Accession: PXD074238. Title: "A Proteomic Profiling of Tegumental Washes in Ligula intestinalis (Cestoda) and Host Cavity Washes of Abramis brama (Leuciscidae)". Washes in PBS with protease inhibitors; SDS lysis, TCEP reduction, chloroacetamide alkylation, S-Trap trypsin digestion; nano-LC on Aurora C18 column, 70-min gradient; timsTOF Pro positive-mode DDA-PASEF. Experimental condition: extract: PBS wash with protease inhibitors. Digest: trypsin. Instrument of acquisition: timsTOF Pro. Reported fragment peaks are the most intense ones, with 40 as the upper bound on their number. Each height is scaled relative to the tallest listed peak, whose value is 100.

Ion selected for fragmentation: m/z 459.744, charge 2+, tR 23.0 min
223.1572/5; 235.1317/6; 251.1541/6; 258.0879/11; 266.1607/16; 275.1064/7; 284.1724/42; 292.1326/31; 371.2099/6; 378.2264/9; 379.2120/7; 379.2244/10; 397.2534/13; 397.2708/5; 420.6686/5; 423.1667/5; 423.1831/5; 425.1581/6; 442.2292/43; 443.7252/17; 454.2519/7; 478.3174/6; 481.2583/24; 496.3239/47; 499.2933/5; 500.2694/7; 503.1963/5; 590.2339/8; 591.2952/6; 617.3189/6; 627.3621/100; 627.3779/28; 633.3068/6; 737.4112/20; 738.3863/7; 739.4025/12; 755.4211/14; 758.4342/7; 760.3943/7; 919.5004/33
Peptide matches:
#1 YQMVIHK (very high)
Mods: none; Theoretical neutral mass: 917.4793 Da; Bond coverage: 5 of 6; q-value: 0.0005; Measured neutral mass: 917.473 Da; Residues whose order the peaks leave open: H6-K7
Assigned peaks:
- y2-H2O+, 266.1607
- b2-NH3+, 275.1064
- y2+, 284.1724
- b2+, 292.1326
- y3+, 397.2534
- b3+, 423.1667
- internal MVIH, 481.2583
- y4+, 496.3239
- b5-H2O+, 617.3189
- y5+, 627.3621
- y6-NH3+, 738.3863
- y6+, 755.4211